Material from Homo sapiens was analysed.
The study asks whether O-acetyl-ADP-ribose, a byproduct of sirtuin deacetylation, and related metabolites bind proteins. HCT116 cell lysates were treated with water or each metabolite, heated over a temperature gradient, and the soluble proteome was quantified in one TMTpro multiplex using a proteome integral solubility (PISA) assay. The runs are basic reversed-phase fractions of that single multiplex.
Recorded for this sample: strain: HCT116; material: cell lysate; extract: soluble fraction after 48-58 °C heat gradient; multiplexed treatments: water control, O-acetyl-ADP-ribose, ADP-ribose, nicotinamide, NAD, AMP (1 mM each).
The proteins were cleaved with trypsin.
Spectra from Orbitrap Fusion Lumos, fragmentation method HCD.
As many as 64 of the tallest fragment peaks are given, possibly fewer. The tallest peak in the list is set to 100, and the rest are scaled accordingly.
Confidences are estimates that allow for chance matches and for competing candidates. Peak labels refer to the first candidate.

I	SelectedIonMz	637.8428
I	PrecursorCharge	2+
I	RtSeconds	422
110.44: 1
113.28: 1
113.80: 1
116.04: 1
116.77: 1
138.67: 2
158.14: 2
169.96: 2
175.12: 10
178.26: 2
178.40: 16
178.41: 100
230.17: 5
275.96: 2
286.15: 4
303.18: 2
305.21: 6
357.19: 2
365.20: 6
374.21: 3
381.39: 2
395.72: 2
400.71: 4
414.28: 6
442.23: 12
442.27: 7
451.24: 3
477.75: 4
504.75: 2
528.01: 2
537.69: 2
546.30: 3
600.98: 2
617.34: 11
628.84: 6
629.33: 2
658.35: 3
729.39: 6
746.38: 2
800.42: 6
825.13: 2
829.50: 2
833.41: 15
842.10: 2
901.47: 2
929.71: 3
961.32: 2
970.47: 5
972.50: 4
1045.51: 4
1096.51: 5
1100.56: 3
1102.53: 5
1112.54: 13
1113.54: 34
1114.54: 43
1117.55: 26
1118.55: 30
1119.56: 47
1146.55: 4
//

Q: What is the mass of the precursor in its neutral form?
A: Subtract 1.00728 from the m/z and multiply the result by 2: 1273.671 Da.

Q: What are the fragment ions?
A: y1 175.12 | y2-NH3 286.15 | y2 303.18 | cleaved tag 305.21 | y3-NH3 357.19 | b4(2+) 365.20 | y3 374.21 | b5(2+) 400.71 | a1 414.28 | b6-H2O(2+) 442.23 | b1 442.27 | b6(2+) 451.24 | b7-H2O(2+) 477.75 | y5 546.30 | y6 617.34 | precursor-H2O(2+) 628.84 | precursor-NH3(2+) 629.33 | b3 658.35 | b4 729.39 | y7 746.38 | b5 800.42 | y8 833.41 | b6 901.47 | b7 972.50 | b8 1100.56

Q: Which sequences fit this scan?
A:
* [TMTpro]-HSEAATAQR (confidence 99%)

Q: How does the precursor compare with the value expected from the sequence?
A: A theoretical m/z of 637.8423 puts the error at +0.9 ppm.

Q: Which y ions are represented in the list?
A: y1, y2, y3, y5, y6, y7 and y8.

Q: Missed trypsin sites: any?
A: No, none.

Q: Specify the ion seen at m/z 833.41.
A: That peak, m/z 833.41, is y8: the last 8 residues (SEAATAQR), charge 1+.